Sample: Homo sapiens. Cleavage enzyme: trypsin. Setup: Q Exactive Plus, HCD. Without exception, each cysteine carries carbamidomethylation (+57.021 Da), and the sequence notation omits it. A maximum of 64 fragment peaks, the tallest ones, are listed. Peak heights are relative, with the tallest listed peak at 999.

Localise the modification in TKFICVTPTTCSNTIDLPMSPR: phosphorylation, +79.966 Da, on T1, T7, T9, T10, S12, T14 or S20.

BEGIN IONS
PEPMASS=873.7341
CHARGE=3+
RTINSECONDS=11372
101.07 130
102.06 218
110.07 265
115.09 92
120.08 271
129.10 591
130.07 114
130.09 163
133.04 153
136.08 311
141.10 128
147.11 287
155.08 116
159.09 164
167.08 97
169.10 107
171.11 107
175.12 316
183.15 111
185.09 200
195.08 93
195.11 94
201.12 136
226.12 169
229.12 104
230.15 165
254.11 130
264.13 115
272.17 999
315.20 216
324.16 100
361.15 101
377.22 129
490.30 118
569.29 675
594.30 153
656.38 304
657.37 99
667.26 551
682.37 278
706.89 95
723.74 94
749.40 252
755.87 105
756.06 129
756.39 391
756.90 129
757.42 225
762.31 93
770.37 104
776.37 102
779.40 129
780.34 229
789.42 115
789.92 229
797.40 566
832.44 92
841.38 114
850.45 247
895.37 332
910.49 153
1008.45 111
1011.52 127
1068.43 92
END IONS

y5 at 667.26, y6 at 780.34 and y7 at 895.37: consistent with S20, not with T14. A fit to y5 at 667.26, y6 at 780.34 and y7 at 895.37 is obtained with S20 and not with S12. On the basis of y5 at 667.26, y6 at 780.34 and y7 at 895.37, the site that fits is S20, not T10. The answer is S20, corresponding to TKFICVTPTTCSNTIDLPMS(ph)PR.

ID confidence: 0.90
Peak annotations: y1 = 175.12; y2 = 272.17; y5 = 667.26; y6 = 780.34; y7 = 895.37; y8 = 1008.45; b2 = 230.15; b3 = 377.22; b4 = 490.30; b6 = 749.40; b7 = 850.45; y5-H3PO4 = 569.29; y6-H3PO4 = 682.37; y7-H3PO4 = 797.40; y9-H3PO4 = 1011.52; b7-H2O = 832.44; int. VT = 201.12; int. ID = 229.12; int. CVT = 361.15; imm F = 120.08; imm C(cam) = 133.04